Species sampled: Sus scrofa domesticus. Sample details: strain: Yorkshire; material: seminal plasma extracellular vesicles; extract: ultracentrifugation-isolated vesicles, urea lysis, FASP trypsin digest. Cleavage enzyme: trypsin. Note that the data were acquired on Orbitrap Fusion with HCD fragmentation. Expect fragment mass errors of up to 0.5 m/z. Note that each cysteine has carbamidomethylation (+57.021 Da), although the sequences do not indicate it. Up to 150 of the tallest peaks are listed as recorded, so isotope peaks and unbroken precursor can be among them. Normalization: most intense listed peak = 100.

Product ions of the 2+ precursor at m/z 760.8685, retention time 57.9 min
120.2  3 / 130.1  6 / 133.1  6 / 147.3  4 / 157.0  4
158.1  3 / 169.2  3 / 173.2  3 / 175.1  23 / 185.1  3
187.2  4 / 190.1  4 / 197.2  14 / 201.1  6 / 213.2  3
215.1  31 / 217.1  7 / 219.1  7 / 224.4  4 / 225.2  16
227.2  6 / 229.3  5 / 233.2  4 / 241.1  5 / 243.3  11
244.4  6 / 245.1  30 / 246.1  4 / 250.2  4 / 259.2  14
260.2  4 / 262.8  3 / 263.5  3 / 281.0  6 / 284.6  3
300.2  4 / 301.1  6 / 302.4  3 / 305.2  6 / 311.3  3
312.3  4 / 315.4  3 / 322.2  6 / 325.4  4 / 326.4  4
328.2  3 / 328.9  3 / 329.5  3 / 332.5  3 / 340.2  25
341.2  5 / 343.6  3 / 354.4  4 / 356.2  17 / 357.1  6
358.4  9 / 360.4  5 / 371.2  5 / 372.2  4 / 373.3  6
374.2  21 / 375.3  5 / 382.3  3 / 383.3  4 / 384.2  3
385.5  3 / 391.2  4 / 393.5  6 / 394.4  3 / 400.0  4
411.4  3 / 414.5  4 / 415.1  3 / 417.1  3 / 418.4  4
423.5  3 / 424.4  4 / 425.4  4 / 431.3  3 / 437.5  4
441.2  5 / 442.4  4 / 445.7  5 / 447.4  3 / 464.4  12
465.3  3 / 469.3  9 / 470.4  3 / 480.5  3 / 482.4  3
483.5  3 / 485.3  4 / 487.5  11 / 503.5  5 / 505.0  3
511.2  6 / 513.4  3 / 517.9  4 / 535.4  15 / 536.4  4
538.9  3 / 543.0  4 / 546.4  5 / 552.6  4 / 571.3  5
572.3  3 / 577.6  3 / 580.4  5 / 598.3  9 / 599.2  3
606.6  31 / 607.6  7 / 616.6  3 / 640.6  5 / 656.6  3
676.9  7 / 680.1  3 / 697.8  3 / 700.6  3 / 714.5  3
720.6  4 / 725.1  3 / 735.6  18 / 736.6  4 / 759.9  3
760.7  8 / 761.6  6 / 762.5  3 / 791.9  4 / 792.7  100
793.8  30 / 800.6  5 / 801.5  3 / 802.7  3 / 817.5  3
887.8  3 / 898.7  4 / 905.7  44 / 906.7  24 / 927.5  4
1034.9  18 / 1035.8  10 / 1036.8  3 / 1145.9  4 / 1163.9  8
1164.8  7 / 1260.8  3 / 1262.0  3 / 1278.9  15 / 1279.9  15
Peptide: ELDEELGEAAAAFR
Certainty: secure, 99%
Molecular formula: C65H101N17O25
Peak identities: 175.1 y1+, 215.1 a2+, 225.2 b2-H2O+, 243.3 b2+, 340.2 b3-H2O+, 358.4 b3+, 393.5 y3+, 464.4 y4+, 465.3 y4+ isotope, 469.3 b4-H2O+, 470.4 b4-H2O+ isotope, 487.5 b4+, 535.4 y5+, 536.4 y5+ isotope, 598.3 b5-H2O+, 599.2 b5-H2O+ isotope, 606.6 y6+, 607.6 y6+ isotope, 616.6 b5+, 735.6 y7+, 736.6 y7+ isotope, 792.7 y8+, 793.8 y8+ isotope, 905.7 y9+, 906.7 y9+ isotope, 1034.9 y10+, 1035.8 y10+ isotope, 1163.9 y11+, 1164.8 y11+ isotope, 1260.8 y12-H2O+, 1262.0 y12-H2O+ isotope, 1278.9 y12+, 1279.9 y12+ isotope